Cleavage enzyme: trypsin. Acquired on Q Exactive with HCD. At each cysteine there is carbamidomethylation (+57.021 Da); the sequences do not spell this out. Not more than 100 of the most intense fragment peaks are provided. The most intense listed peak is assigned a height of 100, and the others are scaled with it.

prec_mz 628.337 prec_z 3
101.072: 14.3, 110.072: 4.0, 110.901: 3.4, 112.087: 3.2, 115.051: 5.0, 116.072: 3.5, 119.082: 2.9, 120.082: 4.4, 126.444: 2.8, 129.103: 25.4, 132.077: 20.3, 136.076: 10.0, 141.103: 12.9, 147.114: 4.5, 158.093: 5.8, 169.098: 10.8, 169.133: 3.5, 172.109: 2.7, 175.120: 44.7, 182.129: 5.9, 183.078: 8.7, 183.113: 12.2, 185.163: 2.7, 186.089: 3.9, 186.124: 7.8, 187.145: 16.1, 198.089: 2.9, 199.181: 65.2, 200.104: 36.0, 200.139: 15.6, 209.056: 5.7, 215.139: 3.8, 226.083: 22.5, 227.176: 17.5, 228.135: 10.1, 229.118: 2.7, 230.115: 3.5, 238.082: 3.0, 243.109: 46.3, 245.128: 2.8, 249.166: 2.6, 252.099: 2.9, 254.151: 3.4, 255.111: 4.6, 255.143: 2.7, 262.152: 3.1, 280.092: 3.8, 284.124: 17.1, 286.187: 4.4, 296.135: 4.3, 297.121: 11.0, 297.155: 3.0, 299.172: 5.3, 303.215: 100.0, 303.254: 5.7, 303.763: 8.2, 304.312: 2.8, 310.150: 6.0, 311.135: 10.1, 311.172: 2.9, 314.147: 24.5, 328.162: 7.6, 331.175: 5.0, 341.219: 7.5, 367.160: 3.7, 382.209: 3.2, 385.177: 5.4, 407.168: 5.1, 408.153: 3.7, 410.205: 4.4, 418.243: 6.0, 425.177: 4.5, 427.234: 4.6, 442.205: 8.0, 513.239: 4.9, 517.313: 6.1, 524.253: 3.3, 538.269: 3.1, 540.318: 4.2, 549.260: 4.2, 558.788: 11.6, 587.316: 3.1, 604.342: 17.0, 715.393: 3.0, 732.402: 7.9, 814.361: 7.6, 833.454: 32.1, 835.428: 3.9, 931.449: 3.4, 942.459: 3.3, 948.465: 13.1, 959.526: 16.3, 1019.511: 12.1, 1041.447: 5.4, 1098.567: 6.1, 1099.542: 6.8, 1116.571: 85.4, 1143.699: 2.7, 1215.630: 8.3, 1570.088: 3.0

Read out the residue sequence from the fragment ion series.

The precursor sits at m/z 628.337 with charge 3+, so the neutral mass is 1881.989 Da.

Stepping through the y ions from the C-terminus, beginning from water plus a proton (19.018):
y1 175.120: +156.102 = R
y2 303.215: +128.095 = K
y3 418.243: +115.028 = D
y4 517.313: +99.070 = V
y5 604.342: +87.029 = S
y6 732.402: +128.060 = Q
y7 833.454: +101.052 = T
y8 948.465: +115.011 = D
y9 1019.511: +71.046 = A
y10 1116.571: +97.060 = P
y11 1215.630: +99.059 = V
Delta (MH+ - last y): 667.37 = a stretch of undetermined residues

Series: b; read from: N-terminus; start: a proton (1.007):
b2 227.176: +226.169 = a gap consistent with L/I + L/I
b3 341.219: +114.043 = N
b5 540.318: +199.099 = possibly A + Q

From b 540.318, y 1215.630 and the neutral mass: 128.06 = Q

Combined: <gap 226.169>N<gap 199.099>QVPADTQSVDKR. These steps give only the mass of each gap.

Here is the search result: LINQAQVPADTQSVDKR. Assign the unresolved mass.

Gap 226.169 -> LI (226.168)
Gap 199.099 -> QA (199.096)
The peptide's calculated mass is 1881.991 Da.

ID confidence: 99%
Fragment ions:
mz,ion
303.215,y2+
1116.571,y10+
199.181,a2+
243.109,int. NQ
175.120,y1+
200.104,int. QA
833.454,y7+
314.147,int. NQA
227.176,b2+
284.124,int. PAD
604.342,y5+
200.139,int. IN-CO
101.072,Q immonium
948.465,y8+
141.103,int. PA-CO
1019.511,y9+
558.788,y10++
169.098,int. PA
228.135,int. IN
1215.630,y11+
442.205,int. NQAQ
732.402,y6+
328.162,int. QAQ
341.219,b3+
1099.542,y10-NH3+
517.313,y4+
1098.567,y10-H2O+
418.243,y3+
158.093,y1-NH3+
299.172,int. AQV
427.234,int. INQA
286.187,y2-NH3+
540.318,b5+
230.115,int. TQ
931.449,y8-NH3+
112.087,R-NH3 immonium
587.316,y5-NH3+
172.109,int. QA-CO